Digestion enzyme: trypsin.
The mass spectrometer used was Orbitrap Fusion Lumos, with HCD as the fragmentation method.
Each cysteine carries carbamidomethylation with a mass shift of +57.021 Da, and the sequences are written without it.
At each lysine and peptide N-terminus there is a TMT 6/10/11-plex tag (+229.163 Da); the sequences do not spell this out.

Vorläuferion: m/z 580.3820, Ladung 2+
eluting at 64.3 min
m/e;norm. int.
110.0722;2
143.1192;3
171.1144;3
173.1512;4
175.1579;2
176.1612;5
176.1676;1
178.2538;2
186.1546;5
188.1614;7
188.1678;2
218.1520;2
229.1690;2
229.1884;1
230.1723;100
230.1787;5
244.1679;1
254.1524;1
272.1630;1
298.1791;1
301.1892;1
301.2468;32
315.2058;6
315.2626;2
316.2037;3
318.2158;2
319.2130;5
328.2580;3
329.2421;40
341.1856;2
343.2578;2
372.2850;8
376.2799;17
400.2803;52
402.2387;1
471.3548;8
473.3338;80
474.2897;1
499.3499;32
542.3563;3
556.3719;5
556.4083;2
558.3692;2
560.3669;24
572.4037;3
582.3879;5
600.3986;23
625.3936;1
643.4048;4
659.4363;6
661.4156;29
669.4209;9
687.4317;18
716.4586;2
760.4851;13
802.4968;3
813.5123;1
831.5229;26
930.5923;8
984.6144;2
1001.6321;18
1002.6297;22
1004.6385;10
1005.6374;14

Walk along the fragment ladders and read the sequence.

At charge 2+, a precursor m/z of 580.3820 gives a neutral mass of 1158.749 Da.

y ladder from the C-terminus, baseline water + proton = 19.018:
y1 376.2799: +357.2621 = K(+229.16)
y2 473.3338: +97.0539 = P
y3 560.3669: +87.0331 = S
y4 661.4156: +101.0487 = T
y5 760.4851: +99.0695 = V
y6 831.5229: +71.0378 = A
From the last y ion to the intact peptide (MH+): 328.23 = V with the terminal +229.16

The b-ion series, read from the N-terminus, with a start of 1.007 (one proton):
b1 329.2421: +328.2348 = V with the terminal +229.16
b2 400.2803: +71.0382 = A
b3 499.3499: +99.0696 = V
b4 600.3986: +101.0487 = T
b5 687.4317: +87.0331 = S
What remains between the final b ion and the whole peptide (MH+, less water)? 454.31 = a gap, perhaps K(+229.16) + P

The peptide VAVTSPK is the match, with a theoretical mass of 1158.738 Da.

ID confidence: confident, 99%
Peak assignments:
m/z 230.1723: tag ion
m/z 473.3338: y2
m/z 400.2803: b2
m/z 329.2421: b1
m/z 301.2468: a1
m/z 499.3499: b3
m/z 661.4156: y4
m/z 831.5229: y6
m/z 560.3669: y3
m/z 600.3986: b4
m/z 687.4317: b5
m/z 376.2799: y1
m/z 760.4851: y5
m/z 669.4209: b5-H2O
m/z 471.3548: a3
m/z 372.2850: a2
m/z 659.4363: a5
m/z 582.3879: b4-H2O
m/z 643.4048: y4-H2O
m/z 143.1192: AV-CO internal
m/z 542.3563: y3-H2O
m/z 171.1144: AV internal
m/z 572.4037: a4
m/z 272.1630: AVT internal
m/z 813.5123: y6-H2O
m/z 254.1524: AVT-H2O internal